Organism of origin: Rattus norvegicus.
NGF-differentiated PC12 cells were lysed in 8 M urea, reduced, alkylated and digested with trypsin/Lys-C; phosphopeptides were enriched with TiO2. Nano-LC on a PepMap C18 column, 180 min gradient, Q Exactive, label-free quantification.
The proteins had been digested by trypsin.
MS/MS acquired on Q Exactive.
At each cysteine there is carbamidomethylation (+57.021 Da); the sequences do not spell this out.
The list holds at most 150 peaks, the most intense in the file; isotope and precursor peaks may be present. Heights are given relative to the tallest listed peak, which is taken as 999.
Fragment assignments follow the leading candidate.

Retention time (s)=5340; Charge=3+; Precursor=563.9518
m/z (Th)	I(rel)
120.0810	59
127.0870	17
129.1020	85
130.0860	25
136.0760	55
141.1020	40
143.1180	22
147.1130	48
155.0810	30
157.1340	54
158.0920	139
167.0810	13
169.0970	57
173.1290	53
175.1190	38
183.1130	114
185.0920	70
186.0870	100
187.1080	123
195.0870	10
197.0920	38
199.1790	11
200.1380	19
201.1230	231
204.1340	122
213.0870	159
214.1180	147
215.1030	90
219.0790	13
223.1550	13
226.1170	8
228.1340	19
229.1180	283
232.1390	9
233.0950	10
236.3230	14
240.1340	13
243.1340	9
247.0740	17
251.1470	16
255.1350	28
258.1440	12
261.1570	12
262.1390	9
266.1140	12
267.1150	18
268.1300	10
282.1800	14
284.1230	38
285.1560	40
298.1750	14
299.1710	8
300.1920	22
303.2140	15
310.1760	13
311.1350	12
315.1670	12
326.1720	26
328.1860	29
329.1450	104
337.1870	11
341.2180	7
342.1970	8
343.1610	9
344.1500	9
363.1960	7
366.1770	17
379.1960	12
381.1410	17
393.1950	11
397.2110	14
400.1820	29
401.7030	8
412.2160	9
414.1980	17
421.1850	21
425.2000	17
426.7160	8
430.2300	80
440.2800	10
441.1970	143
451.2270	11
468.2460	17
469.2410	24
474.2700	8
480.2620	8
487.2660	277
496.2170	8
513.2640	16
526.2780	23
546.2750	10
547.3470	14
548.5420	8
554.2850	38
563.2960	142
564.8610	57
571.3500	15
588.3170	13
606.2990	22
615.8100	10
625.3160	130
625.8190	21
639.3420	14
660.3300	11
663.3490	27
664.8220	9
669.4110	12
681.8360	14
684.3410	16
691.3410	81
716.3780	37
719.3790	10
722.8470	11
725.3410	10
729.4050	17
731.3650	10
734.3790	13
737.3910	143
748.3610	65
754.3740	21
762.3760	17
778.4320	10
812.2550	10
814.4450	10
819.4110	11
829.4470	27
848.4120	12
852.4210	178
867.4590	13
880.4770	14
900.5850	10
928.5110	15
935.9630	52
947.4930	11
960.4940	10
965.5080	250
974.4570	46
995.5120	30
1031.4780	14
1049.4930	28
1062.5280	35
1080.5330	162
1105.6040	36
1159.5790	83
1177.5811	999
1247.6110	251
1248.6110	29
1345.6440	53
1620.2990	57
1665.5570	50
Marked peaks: [(147.1130, "y1"), (204.1340, "y2"), (430.2300, "y4"), (737.3910, "y7"), (852.4210, "y8"), (426.7160, "y8(2+)"), (965.5080, "y9"), (1080.5330, "y10"), (1177.5811, "y11"), (681.8360, "y13(2+)"), (731.3650, "y14(2+)"), (229.1180, "b2"), (328.1860, "b3"), (513.2640, "b5"), (725.3410, "b7"), (129.1020, "y1-18"), (130.0860, "y1-17"), (187.1080, "y2-17"), (315.1670, "y3-18"), (412.2160, "y4-18"), (469.2410, "y5-18"), (606.2990, "y6-18"), (719.3790, "y7-18"), (947.4930, "y9-18"), (1062.5280, "y10-18"), (1159.5790, "y11-18"), (615.8100, "y12-18(2+)"), (1345.6440, "y13-17"), (310.1760, "b3-18"), (425.2000, "b4-17"), (201.1230, "a2"), (300.1920, "a3"), (127.0870, "int(GP-28)"), (141.1020, "int(AP-28)"), (155.0810, "int(GP)"), (158.0920, "int(NA-28)"), (169.0970, "int(AP)"), (185.0920, "int(PD-28)"), (186.0870, "int(NA)"), (195.0870, "int(HG)"), (213.0870, "int(PD)"), (214.1180, "int(VN)"), (215.1030, "int(DV)"), (284.1230, "int(APD)"), (285.1560, "int(VNA)"), (326.1720, "int(PDI)"), (329.1450, "int(DVN)"), (366.1770, "int(DIH)"), (397.2110, "int(APDI)"), (400.1820, "int(DVNA)"), (421.1850, "int(HGPE)"), (441.1970, "int(PDID)"), (554.2850, "int(PDIDI)"), (691.3410, "int(PDIDIH)")]
Top candidate: LDVNAPDIDIHGPEGK
Match probability: 0.99
Modified residues: none
Elemental formula: C73H116N20O26
Theoretical neutral mass: 1688.8370 Da
Share of listed intensity explained: 63%
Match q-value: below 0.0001
Stretches of unproven order: L1-D2, N4-A5, I10-G12, P13-E14